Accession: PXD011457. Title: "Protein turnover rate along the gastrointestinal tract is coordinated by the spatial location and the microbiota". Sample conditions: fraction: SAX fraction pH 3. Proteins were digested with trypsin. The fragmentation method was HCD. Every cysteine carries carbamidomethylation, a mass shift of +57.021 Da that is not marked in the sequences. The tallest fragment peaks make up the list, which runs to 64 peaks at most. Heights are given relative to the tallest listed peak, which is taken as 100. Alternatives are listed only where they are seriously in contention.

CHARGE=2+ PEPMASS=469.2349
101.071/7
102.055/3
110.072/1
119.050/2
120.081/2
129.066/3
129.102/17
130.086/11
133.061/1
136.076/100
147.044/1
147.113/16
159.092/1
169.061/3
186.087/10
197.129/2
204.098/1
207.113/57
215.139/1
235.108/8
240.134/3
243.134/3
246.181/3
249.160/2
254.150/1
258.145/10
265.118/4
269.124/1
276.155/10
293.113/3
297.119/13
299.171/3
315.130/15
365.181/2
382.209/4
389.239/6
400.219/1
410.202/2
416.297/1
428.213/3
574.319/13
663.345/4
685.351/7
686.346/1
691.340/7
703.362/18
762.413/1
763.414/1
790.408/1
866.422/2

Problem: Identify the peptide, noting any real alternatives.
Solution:
  AYEGQIEK (0.99)

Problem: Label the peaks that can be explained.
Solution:
  147.113 y(1)
  276.155 y(2)
  389.239 y(3)
  574.319 y(5)
  703.362 y(6)
  866.422 y(7)
  235.108 b(2)
  129.102 y(1)-18
  130.086 y(1)-17
  258.145 y(2)-18
  685.351 y(6)-18
  207.113 a(2)
  186.087 GQ internal
  215.139 IE-28 internal
  243.134 IE internal
  265.118 YE-28 internal
  293.113 YE internal
  297.119 EGQ-18 internal
  299.171 GQI internal
  315.130 EGQ internal
  428.213 EGQI internal
  101.071 Imm-Q
  102.055 Imm-E
  136.076 Imm-Y

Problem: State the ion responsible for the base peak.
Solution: At m/z 136.076 the ion is Imm-Y, which denotes the immonium ion of tyrosine.

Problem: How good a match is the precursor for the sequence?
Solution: Computed m/z 469.2349, giving 0.0 ppm error.

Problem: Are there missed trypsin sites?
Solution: No, none.

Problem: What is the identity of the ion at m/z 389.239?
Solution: Assignment for m/z 389.239: y(3), i.e. the last 3 residues (IEK), charge 1+.